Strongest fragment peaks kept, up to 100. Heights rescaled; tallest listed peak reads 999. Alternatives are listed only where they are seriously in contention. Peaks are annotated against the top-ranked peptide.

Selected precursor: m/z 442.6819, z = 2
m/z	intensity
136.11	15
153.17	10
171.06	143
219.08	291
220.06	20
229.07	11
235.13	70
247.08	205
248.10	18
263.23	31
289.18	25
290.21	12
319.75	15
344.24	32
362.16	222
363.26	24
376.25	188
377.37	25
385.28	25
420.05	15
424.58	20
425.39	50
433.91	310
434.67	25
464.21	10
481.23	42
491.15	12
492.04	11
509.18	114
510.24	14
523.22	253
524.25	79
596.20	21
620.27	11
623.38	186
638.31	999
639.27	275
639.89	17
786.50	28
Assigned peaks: [(289.18, "y2 +NR"), (376.25, "y3 +S"), (523.22, "y4 +F"), (638.31, "y5 +D"), (385.28, "y6²⁺ +M"), (247.08, "b2 +DM"), (362.16, "b3 +D"), (509.18, "b4 +F"), (596.20, "b5 +S"), (344.24, "b3-H2O"), (491.15, "b4-H2O"), (219.08, "a2"), (481.23, "a4"), (433.91, "parent-H2O²⁺"), (363.26, "b3 isotope"), (377.37, "y3 isotope"), (510.24, "b4 isotope"), (524.25, "y4 isotope"), (639.27, "y5 isotope")]
Sequence: DMDFSNR (prob. 0.99)
Mods: none; Elemental formula: C35H53N11O14S; Calculated mass: 883.3494 Da; Error: -0.2 ppm; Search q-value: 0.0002; Precursor neutral mass: 883.349 Da

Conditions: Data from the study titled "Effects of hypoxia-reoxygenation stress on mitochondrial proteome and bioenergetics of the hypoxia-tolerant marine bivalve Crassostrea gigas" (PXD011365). This sample is of Magallana gigas origin. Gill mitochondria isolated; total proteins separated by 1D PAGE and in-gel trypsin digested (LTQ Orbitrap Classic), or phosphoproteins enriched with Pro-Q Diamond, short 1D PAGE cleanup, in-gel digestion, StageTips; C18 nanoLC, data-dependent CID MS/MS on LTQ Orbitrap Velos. Conditions of this sample: material: gill mitochondria; extract: phosphoprotein-enriched mitochondrial proteins. Protein cleavage by trypsin. Fragments were measured at unit resolution, so match them within 0.5 m/z.